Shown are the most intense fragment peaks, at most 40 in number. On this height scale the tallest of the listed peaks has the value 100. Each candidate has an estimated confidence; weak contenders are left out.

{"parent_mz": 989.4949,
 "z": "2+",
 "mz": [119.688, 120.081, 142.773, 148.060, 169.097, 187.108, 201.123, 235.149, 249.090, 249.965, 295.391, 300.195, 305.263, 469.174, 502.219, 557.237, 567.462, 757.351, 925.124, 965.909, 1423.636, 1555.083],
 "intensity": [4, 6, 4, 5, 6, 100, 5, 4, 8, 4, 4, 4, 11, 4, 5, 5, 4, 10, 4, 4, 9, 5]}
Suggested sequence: M(ox)TGPATTVFEGSIDLAALPA
Probability correct: 60%
Lower-ranked matches: none in contention
Annotated peaks: 120.081: immonium F; 169.097: y2-H2O; 187.108: y2; 201.123: int. TV; 249.090: b2; 300.195: y3; 557.237: b6-H2O; 757.351: b8-H2O; 1423.636: b14

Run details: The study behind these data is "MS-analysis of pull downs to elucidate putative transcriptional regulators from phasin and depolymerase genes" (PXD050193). The sample material stems from Cupriavidus necator H16. Biotinylated promoter DNA on streptavidin magnetic beads pulled down proteins from French-press lysates. Eluates were separated by SDS-PAGE, then in-gel reduced, alkylated and trypsin-digested, and desalted on C18 StageTips. Analysis used a 50 cm C18 nanoLC column on a Q Exactive HF, DDA top10 HCD. Sample conditions: strain: Re2058/pCB113 (derived from H16); material: promoter pull-down eluate from crude protein extract; medium: mineral salts medium with canola oil and urea; treatment: promoter DNA pull-down. Peptides were produced with trypsin as the protease. Instrument of acquisition: Q Exactive HF. Charge deconvolution was applied to those fragments whose charge was readable.